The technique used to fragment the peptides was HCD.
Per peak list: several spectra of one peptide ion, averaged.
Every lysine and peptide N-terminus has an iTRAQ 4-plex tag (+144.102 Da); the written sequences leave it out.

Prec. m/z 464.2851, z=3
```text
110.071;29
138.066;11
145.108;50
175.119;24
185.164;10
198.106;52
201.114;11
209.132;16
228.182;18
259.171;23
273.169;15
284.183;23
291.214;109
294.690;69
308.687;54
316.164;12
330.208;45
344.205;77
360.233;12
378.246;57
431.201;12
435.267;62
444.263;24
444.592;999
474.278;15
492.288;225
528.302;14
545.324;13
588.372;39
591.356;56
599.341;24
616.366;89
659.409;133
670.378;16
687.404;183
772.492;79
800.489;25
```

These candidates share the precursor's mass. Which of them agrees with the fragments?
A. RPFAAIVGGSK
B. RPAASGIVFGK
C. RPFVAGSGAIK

Best fit: A
b and y ions matched in the spectrum: 12 for A, 1 for B and 3 for C.

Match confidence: very high
Ion assignments: 145.108 intact tag, 209.132 y3-H2O++, 273.169 b3++, 291.214 y1, 308.687 b4++, 316.164 internal PFA, 344.205 b5++, 360.233 y2-H2O, 378.246 y2, 435.267 y3, 474.278 y4-H2O, 492.288 y4, 528.302 b3-NH3, 545.324 b3, 588.372 a4, 591.356 y5, 599.341 b4-NH3, 616.366 b4, 659.409 a5, 670.378 b5-NH3, 687.404 b5, 772.492 a6, 800.489 b6